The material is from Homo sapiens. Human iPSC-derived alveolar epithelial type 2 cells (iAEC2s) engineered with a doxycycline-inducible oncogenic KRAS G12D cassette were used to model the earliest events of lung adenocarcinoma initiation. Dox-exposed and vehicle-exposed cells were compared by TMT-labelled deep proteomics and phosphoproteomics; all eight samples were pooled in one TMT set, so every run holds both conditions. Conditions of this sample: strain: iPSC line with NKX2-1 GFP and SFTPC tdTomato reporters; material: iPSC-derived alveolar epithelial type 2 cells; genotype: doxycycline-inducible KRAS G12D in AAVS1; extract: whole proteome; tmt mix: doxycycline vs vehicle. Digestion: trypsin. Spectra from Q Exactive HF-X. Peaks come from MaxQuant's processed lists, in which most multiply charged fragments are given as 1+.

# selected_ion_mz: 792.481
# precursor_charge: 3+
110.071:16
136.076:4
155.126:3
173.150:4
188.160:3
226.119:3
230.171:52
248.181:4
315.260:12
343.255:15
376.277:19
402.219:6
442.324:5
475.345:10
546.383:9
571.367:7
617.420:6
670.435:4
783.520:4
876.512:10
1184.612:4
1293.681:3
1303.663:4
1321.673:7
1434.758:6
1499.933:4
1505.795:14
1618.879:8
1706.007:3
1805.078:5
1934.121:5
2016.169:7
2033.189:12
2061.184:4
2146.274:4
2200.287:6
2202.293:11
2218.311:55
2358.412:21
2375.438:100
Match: (+229.16)-IVEVLLMK(+229.16)DRETNK(+229.16) [confident]
Modified residues: a TMT 6/10/11-plex tag on the N-terminus, a TMT 6/10/11-plex tag on K8 and a TMT 6/10/11-plex tag on K14
Chemical formula: C97[13C]12H190N23[15N]3O29S
Calculated mass: 2374.4226 Da
Backbone bonds with an ion: 7 of 13
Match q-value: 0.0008
Observed mass: 2374.421 Da
Fragment assignments: 230.171 intact tag | 315.260 a1 | 343.255 b1 | 376.277 y1 | 442.324 b2 | 571.367 b3 | 670.435 b4 | 783.520 b5 | 876.512 y5 | 1499.933 b9 | 1706.007 y10 | 1805.078 y11 | 1934.121 y12 | 2016.169 y13-17 | 2033.189 y13 | 2375.438 parent